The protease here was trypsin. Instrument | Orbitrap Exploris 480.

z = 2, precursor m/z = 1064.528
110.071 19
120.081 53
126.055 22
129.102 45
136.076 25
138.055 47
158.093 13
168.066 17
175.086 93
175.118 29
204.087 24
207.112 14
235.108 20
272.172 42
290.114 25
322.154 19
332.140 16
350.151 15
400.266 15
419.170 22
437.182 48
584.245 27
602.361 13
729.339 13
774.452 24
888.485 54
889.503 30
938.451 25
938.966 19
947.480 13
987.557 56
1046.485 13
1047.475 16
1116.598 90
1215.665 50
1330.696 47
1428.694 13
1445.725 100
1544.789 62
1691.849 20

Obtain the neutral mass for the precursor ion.
In daltons, 2127.041, from (m/z − 1.00728) × 2.

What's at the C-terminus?
Arginine [R].

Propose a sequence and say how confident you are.
FSW[Oxidation]FVDDVEVNTATTKPR (0.90)

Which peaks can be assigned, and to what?
y13 1445.725, y10 1116.598, y14 1544.789, y9 987.557, y8 888.485, immonium F 120.081, y11 1215.665, b3 437.182, y12 1330.696, y2 272.172, y1 175.118, b4 584.245, int(SW[Oxidation]) 290.114, y7 774.452, b3-H2O 419.170, y15 1691.849, b2 235.108, y16-NH3(2+) 938.966, int(W[Oxidation]F-CO) 322.154, y3 400.266, int(W[Oxidation]F) 350.151, a2 207.112, y13-NH3 1428.694, y5 602.361, y1-NH3 158.093, y16(2+) 947.480

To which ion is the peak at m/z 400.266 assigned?
It is y3 at m/z 400.266: the last 3 residues (KPR), charge 1+.

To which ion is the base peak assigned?
The m/z 1445.725 peak is y13, meaning the last 13 residues (DDVEVNTATTKPR), charge 1+.

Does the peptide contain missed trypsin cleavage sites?
None present.

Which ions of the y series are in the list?
y1, y2, y3, y5, y7, y8, y9, y10, y11, y12, y13, y14, y15 and y16.